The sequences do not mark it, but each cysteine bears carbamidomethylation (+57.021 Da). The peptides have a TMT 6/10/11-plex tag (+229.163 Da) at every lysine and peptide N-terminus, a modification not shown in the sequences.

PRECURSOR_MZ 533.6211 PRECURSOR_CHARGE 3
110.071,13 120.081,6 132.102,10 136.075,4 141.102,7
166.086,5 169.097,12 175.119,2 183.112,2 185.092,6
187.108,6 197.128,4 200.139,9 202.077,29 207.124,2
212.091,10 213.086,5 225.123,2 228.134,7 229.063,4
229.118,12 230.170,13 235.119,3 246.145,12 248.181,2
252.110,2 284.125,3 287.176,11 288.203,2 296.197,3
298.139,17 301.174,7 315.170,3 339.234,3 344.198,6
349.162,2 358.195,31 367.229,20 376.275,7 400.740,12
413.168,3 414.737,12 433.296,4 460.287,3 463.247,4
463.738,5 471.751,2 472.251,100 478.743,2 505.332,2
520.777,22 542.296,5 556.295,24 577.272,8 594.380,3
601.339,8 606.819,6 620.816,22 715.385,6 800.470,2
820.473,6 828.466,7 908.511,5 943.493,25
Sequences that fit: {"HPHNIDPAEINI": 0.99}
Chemical formula: C68[13C]4H112N19[15N]O21 | Theoretical neutral mass: 1597.8415 Da | Precursor error: -0.0 ppm | Matched intensity: 72% | Bonds covered: 10 of 11 | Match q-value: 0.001 | Precursor neutral mass: 1597.841 Da | Termini: one end was not made by the enzyme
Ions assigned:
110.071,13[immonium H] 120.081,6[n/a] 132.102,10[y1] 136.075,4[n/a] 141.102,7[internal-PA-CO]
166.086,5[n/a] 169.097,12[internal-PA] 175.119,2[n/a] 183.112,2[n/a] 185.092,6[internal-DP-CO]
187.108,6[n/a] 197.128,4[n/a] 200.139,9[n/a] 202.077,29[n/a] 207.124,2[internal-PH-CO]
212.091,10[n/a] 213.086,5[internal-DP] 225.123,2[n/a] 228.134,7[y2-H2O] 229.063,4[n/a]
229.118,12[y2-NH3] 230.170,13[intact tag] 235.119,3[internal-PH] 246.145,12[y2] 248.181,2[n/a]
252.110,2[internal-HN] 284.125,3[internal-DPA] 287.176,11[n/a] 288.203,2[n/a] 296.197,3[n/a]
298.139,17[internal-PAE] 301.174,7[b3++] 315.170,3[n/a] 339.234,3[a1] 344.198,6[n/a]
349.162,2[internal-PHN] 358.195,31[b4++] 367.229,20[b1] 376.275,7[n/a] 400.740,12[n/a]
413.168,3[internal-DPAE] 414.737,12[b5++] 433.296,4[n/a] 460.287,3[n/a] 463.247,4[b6-H2O++]
463.738,5[b6-NH3++] 471.751,2[n/a] 472.251,100[b6++] 478.743,2[n/a] 505.332,2[n/a]
520.777,22[b7++] 542.296,5[n/a] 556.295,24[b8++] 577.272,8[internal-PHNID] 594.380,3[n/a]
601.339,8[b3] 606.819,6[n/a] 620.816,22[b9++] 715.385,6[b4] 800.470,2[a5]
820.473,6[n/a] 828.466,7[b5] 908.511,5[n/a] 943.493,25[b6]

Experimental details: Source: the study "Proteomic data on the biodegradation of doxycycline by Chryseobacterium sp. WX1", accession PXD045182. Sample from Chryseobacterium sp. P567. Conditions of this sample: strain: WX1; material: cells; time: 24 h; medium: doxycycline degradation medium. Proteolysis was carried out with trypsin. How were the spectra acquired? On Orbitrap Exploris 480, using HCD.